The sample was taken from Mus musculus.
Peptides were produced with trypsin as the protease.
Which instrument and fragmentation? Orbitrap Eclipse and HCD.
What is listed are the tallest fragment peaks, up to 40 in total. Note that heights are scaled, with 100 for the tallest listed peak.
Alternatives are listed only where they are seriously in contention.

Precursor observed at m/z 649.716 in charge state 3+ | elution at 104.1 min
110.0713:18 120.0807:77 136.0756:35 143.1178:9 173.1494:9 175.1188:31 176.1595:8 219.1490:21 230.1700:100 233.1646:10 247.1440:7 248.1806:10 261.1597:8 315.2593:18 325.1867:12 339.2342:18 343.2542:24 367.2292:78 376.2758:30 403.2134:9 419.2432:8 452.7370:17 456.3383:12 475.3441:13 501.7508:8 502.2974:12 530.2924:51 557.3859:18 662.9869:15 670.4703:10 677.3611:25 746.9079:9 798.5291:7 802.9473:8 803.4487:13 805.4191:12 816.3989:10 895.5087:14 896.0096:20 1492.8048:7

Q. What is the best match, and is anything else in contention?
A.
1) [TMT6plex]-IITLQEEMERVK[TMT6plex] 99%

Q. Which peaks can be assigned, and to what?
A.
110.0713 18 ?
120.0807 77 ?
136.0756 35 ?
143.1178 9 ?
173.1494 9 ?
175.1188 31 ?
176.1595 8 ?
219.1490 21 ?
230.1700 100 tag ion
233.1646 10 ?
247.1440 7 ?
248.1806 10 ?
261.1597 8 ?
315.2593 18 a1
325.1867 12 ?
339.2342 18 ?
343.2542 24 b1
367.2292 78 ?
376.2758 30 y1
403.2134 9 ?
419.2432 8 ?
452.7370 17 ?
456.3383 12 b2
475.3441 13 y2
501.7508 8 ?
502.2974 12 ?
530.2924 51 ?
557.3859 18 b3
662.9869 15 ?
670.4703 10 b4
677.3611 25 ?
746.9079 9 ?
798.5291 7 b5
802.9473 8 y11++
803.4487 13 y11++ isotope
805.4191 12 ?
816.3989 10 ?
895.5087 14 ?
896.0096 20 ?
1492.8048 7 ?